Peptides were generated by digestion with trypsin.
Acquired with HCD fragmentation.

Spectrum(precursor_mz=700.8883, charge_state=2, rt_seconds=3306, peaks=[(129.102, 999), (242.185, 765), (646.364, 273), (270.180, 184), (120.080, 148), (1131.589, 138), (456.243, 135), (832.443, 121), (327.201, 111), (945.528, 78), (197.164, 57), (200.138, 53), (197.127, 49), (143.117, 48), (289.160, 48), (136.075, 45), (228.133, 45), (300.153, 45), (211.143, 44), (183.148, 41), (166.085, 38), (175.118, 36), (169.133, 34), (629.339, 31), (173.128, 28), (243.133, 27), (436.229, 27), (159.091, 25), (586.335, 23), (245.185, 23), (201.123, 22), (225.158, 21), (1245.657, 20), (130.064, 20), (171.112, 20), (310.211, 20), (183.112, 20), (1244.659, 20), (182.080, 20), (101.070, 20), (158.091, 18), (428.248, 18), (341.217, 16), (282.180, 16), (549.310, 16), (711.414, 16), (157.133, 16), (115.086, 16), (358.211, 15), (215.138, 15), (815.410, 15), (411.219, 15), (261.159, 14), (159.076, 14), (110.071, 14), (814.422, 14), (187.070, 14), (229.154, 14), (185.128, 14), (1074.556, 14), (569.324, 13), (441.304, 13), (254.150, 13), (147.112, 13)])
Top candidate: (cam)-VLGELWPLFGGR, probability 75%
Interpreted peaks:
a1	129.102
a2	242.185
y6	646.364
b2	270.180
imm. F	120.080
y10	1131.589
b4	456.243
y7	832.443
b3	327.201
y8	945.528
LG-CO internal	143.117
y3	289.160
LGE internal	300.153
PL internal	211.143
PL-CO internal	183.148
y1	175.118
y6-NH3	629.339
EL internal	243.133
y4	436.229
imm. W	159.091
LG internal	171.112
y1-NH3	158.091
a4	428.248
y5	549.310
PLF internal	358.211
EL-CO internal	215.138
y7-NH3	815.410
LF internal	261.159
GE-CO internal	159.076
GE internal	187.070
b5	569.324